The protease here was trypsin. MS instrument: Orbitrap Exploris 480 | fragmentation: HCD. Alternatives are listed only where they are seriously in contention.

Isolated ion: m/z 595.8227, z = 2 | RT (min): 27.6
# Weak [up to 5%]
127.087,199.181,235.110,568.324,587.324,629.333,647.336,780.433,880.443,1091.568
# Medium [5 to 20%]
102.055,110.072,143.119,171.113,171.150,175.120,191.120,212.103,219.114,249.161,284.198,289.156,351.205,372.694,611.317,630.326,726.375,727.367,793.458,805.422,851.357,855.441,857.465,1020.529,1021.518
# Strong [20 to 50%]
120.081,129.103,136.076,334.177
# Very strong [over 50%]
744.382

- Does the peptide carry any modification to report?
  Nope.

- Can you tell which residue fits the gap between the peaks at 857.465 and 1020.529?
  A difference of 163.064 is observed; it matches tyrosine (Y), residue mass 163.063.

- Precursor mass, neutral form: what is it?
  Computed: 1189.631 Da. Method: (m/z − 1.00728) × 2.

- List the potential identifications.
  VAYLPNNFPR
Est. probability: 99%

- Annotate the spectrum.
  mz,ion
120.081,immonium F
136.076,immonium Y
143.119,a2
171.113,b2
175.120,y1
212.103,int PN
235.110,int AY
334.177,b3
372.694,y6^2
744.382,y6
857.465,y7
1020.529,y8
1091.568,y9

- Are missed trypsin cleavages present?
  Missed sites: 0.

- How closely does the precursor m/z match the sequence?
  Calculation gives m/z 595.8195, hence an error of +5.4 ppm.

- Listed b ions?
  b2 and b3.